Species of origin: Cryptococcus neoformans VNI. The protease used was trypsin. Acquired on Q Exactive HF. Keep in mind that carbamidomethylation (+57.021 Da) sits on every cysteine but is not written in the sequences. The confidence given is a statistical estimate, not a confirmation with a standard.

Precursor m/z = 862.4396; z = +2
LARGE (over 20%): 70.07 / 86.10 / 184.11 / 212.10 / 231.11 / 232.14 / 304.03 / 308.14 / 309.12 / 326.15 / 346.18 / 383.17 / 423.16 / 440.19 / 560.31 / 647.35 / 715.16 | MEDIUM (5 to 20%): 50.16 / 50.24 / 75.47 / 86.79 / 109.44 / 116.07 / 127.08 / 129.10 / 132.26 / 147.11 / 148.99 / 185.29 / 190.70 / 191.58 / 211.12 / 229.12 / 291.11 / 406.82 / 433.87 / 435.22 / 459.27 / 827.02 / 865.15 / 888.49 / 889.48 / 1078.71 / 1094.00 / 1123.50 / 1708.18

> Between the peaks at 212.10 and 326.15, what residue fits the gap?
That is a gap of 114.05, so it matches asparagine (N) (residue mass 114.04).

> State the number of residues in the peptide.
Number of residues: 18.

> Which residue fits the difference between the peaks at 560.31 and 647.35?
The peaks are 87.04 apart, matching serine (S) with residue mass 87.03.

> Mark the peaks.
232.14: y2+, 346.18: y3+, 459.27: y4+, 560.31: y5+, 647.35: y6+, 888.49: y9+, 212.10: b2+, 326.15: b3+, 383.17: b4+, 440.19: b5+, 308.14: b3-H2O+, 309.12: b3-NH3+, 423.16: b5-NH3+, 184.11: a2+, 70.07: imm P, 86.10: imm L/I

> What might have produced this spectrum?
NPNGGPEGIAAVSTLNGR (99%)